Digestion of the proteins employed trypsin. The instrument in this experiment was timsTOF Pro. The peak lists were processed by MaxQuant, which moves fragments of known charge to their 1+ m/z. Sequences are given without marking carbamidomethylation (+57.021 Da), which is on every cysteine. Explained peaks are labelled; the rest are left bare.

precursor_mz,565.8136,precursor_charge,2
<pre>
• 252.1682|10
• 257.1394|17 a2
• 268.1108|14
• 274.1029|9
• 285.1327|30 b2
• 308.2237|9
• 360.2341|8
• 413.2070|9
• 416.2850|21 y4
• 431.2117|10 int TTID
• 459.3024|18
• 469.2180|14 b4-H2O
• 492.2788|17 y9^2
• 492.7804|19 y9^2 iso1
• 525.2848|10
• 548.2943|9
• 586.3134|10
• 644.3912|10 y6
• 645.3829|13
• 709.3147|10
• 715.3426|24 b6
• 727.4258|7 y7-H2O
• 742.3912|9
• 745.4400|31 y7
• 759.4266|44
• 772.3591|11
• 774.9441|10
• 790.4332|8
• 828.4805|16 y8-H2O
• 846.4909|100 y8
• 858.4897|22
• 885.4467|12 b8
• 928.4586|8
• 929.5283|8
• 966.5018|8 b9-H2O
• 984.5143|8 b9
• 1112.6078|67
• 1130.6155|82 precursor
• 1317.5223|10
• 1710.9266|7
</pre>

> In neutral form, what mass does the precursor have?
1129.613 Da = 2 × (m/z − 1.00728).

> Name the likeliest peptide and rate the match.
FHTTIDIGVK
Confidence: confident